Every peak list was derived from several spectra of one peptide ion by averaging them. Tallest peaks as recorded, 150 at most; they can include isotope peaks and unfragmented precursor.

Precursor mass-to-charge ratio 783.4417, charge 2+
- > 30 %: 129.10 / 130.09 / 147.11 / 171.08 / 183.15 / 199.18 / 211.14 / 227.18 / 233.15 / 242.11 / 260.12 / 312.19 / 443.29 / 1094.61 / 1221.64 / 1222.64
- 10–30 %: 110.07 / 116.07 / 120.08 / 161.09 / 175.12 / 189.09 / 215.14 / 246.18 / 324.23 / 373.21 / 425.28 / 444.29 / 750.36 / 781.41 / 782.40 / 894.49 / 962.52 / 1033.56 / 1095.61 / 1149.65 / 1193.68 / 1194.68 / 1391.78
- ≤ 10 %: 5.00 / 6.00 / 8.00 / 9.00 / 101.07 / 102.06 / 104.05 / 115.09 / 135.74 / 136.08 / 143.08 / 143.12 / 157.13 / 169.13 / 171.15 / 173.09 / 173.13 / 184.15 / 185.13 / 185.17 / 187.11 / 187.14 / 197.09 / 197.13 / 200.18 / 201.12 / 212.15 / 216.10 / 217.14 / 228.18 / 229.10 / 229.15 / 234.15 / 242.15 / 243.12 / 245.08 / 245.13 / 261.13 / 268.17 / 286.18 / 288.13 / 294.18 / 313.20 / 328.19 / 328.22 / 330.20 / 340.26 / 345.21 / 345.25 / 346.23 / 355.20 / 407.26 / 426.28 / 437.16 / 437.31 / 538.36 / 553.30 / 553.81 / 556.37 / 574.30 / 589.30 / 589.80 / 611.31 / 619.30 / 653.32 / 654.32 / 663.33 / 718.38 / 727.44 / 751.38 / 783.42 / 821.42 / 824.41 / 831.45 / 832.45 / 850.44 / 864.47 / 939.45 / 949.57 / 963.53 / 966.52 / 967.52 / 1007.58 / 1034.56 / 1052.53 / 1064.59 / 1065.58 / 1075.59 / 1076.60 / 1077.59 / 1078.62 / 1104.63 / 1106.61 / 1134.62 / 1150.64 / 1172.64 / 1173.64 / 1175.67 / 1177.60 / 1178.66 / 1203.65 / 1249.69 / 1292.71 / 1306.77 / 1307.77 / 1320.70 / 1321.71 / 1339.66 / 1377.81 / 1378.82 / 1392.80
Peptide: STALVSLLGLEDVVK plus a sodium ion in place of a proton (+21.982 Da), site not determined
Confidence: near certain, 99%
Other possibilities: none
Protein match: Histidine/lysine/arginine/ornithine transport system permease protein HisQ (hisQ, P52094)
Residues: 164-178
Fragment assignments: 102.06 [Imm-E] | 129.10 [y(1)-H2O] | 130.09 [y(1)-NH3] | 147.11 [y(1)] | 157.13 [internal AL-CO] | 161.09 [a(2)] | 171.08 [b(2)-H2O] | 173.09 [internal TA] | 173.13 [internal SL-CO] | 185.13 [internal AL] | 187.11 [internal VS] | 189.09 [b(2)] | 199.18 [internal LL-CO] | 200.18 [internal LL-CO 13C] | 201.12 [internal SL] | 227.18 [internal LL] | 228.18 [internal LL 13C] | 229.15 [y(2)-NH3] | 242.11 [b(3)-H2O] | 243.12 [b(3)-H2O 13C] | 246.18 [y(2)] | 260.12 [b(3)] | 261.13 [b(3) 13C] | 268.17 [internal TAL-H2O] | 286.18 [internal TAL] | 328.22 [y(3)-NH3] | 345.21 [a(4)] | 345.25 [y(3)] | 355.20 [b(4)-H2O] | 373.21 [b(4)] | 437.16 [internal GLED(na)] | 611.31 [y(5)] | 781.41 [y(7)] | 894.49 [y(8)] | 1007.58 [y(9)] | 1076.60 [y(10)-H2O] | 1077.59 [y(10)-H2O 13C] | 1094.61 [y(10)] | 1095.61 [y(10) 13C] | 1175.67 [y(11)-H2O] | 1193.68 [y(11)] | 1194.68 [y(11) 13C] | 1221.64 [b(12)] | 1222.64 [b(12) 13C] | 1292.71 [a(13)] | 1306.77 [y(12)] | 1307.77 [y(12) 13C] | 1320.70 [b(13)] | 1321.71 [b(13) 13C] | 1377.81 [y(13)] | 1378.82 [y(13) 13C]

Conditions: The sample comes from Escherichia coli. Fragmentation technique: HCD.